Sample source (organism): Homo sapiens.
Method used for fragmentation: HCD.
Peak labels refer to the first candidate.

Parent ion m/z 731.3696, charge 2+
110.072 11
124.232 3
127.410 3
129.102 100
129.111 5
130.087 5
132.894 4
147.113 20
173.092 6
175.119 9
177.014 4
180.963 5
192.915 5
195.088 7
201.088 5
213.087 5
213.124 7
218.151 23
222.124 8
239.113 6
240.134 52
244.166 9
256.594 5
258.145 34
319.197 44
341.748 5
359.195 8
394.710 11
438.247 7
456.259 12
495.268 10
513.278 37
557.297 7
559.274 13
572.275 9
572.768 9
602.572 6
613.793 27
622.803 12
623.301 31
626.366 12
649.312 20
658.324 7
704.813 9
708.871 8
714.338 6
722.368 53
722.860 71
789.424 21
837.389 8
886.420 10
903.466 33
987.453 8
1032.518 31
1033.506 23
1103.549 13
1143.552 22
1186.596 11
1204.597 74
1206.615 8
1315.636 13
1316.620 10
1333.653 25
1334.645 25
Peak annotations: y1 +K 147.113, y2 +A 218.151, y3 +T 319.197, y4 +H 456.259, y5 +G 513.278, y6 +L 626.366, y7 +Y 789.424, y8 +N 903.466, y9 +E 1032.518, y10 +A 1103.549, y11 +T 1204.597, y12 +E 1333.653, b2 +KE 258.145, b3 +T 359.195, b5 +AE 559.274, b10 1143.552, b10(2+) 572.275, b11(2+) +T 622.803, b12 +A 1315.636, b12(2+) 658.324, y1-H2O 129.102, y1-NH3 130.087, y4-H2O 438.247, y5-H2O 495.268, y11-H2O 1186.596, y12-NH3 1316.620, b2-H2O 240.134, b11-H2O(2+) 613.793, b12-H2O(2+) 649.312, p-H2O(2+) 722.368, p-NH3(2+) 722.860, int. TA 173.092, int. GH 195.088, int. AE 201.088, int. HT 239.113, imm(H) 110.072, y12 iso1 1334.645
Sequence: KETAENYLGHTAK (99%)
Precursor mass error: -0.9 ppm
Explained intensity: 80%
Source protein: Stress-70 protein, mitochondrial (HSPA9, P38646)
Organism: Homo sapiens
Order taken from the database: none